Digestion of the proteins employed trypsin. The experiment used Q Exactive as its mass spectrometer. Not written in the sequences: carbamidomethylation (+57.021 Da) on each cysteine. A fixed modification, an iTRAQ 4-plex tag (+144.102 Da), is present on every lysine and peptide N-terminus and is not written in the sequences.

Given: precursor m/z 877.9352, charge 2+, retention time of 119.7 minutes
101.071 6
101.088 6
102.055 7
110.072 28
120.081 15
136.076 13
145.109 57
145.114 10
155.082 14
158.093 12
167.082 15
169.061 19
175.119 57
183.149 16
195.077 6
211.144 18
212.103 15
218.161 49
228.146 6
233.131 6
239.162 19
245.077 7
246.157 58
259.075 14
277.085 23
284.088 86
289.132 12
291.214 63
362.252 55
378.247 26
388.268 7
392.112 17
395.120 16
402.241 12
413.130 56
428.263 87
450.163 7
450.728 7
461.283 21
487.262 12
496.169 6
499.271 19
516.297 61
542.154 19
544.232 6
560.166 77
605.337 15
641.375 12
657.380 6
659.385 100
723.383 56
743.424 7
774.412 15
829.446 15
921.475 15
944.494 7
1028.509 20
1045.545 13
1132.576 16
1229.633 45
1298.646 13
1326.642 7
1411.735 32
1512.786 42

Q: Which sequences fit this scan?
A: TIS(ph)PSTSNNIPLMR
Probability correct: 99%
Competing matches: nothing close

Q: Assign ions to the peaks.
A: y1 (175.119) | y4 (516.297) | y6 (743.424) | y8 (944.494) | y9 (1045.545) | y10 (1132.576) | y11 (1229.633) | b1 (246.157) | y1-17 (158.093) | y2-17 (289.132) | y4-17 (499.271) | y12-98 (1298.646) | y13-98 (1411.735) | b3-98 (428.263) | b9-98 (1028.509) | a1 (218.161) | whole tag (145.109)